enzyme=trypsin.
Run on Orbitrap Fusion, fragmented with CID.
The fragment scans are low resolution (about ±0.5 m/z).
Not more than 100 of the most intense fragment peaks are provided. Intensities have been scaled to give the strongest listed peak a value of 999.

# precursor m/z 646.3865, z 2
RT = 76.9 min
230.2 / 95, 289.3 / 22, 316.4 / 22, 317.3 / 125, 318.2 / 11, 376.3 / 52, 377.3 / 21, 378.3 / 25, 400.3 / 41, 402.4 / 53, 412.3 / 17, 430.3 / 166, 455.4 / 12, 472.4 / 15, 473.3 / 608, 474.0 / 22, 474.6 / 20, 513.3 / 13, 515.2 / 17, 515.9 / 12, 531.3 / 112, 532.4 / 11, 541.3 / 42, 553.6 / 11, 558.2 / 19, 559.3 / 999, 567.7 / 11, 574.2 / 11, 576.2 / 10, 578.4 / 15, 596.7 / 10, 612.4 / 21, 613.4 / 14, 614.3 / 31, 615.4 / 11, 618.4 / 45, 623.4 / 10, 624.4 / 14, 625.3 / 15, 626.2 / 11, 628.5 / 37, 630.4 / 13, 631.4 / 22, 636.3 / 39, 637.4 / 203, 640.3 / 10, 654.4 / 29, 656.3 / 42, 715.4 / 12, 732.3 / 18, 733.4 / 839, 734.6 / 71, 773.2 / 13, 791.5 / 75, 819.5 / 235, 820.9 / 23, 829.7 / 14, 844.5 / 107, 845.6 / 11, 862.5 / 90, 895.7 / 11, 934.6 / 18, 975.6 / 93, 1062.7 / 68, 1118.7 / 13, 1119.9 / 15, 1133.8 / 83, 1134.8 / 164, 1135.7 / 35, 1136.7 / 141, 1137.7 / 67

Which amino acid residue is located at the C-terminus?
K (lysine).

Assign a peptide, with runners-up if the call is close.
[TMT6plex]-SLEPYPK[TMT6plex]
Certainty: near certain
Other candidates: -

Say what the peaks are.
289.3 = a1 | 317.3 = b1 | 376.3 = y1 | 402.4 = a2 | 430.3 = b2 | 473.3 = y2 | 531.3 = a3 | 541.3 = b3-H2O | 559.3 = b3 | 618.4 = y3-H2O | 628.5 = a4 | 636.3 = y3 | 637.4 = p-H2O(2+) | 656.3 = b4 | 733.4 = y4 | 734.6 = y4 13C | 791.5 = a5 | 819.5 = b5 | 844.5 = y5-H2O | 845.6 = y5-H2O 13C | 862.5 = y5 | 975.6 = y6

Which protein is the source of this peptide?
Tetratricopeptide repeat protein 30A (PAPYR_3012, A0ABQ8UNL4), residues 512 to 518.

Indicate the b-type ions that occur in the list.
b1, b2, b3, b4 and b5.